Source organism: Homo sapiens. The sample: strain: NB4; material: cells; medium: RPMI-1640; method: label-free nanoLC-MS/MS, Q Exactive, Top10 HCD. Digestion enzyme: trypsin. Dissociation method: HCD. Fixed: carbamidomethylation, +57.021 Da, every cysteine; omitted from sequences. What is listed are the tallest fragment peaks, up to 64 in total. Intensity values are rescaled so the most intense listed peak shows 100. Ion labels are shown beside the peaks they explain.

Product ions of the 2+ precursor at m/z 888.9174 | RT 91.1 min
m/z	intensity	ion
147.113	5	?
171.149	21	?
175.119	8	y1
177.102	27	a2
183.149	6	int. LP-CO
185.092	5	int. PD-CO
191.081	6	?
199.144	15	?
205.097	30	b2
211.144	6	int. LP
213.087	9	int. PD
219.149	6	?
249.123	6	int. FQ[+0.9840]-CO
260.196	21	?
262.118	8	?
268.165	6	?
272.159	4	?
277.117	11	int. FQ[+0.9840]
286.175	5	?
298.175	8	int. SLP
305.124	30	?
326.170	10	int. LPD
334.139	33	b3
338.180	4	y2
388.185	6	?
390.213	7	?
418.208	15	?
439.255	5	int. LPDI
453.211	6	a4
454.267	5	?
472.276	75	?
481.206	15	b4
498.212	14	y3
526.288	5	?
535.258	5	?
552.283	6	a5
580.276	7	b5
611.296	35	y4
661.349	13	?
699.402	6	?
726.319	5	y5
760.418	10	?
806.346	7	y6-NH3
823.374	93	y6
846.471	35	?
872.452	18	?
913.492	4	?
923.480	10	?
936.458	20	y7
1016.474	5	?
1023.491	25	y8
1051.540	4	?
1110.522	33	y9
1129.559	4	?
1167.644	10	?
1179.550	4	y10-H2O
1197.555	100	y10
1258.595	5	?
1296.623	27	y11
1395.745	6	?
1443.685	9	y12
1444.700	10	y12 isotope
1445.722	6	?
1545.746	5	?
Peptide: GFQ[+0.9840]FVSSSLPDICYR - very high
PTMs: deamidation on Q3
Molecular formula: C80H117N19O25S
Mass error: +0.8 ppm
Intensity explained: 60%
Bonds covered: 13 of 14
Species: Homo sapiens
Measured neutral mass: 1775.820 Da
Order not shown by the fragments: G1-F2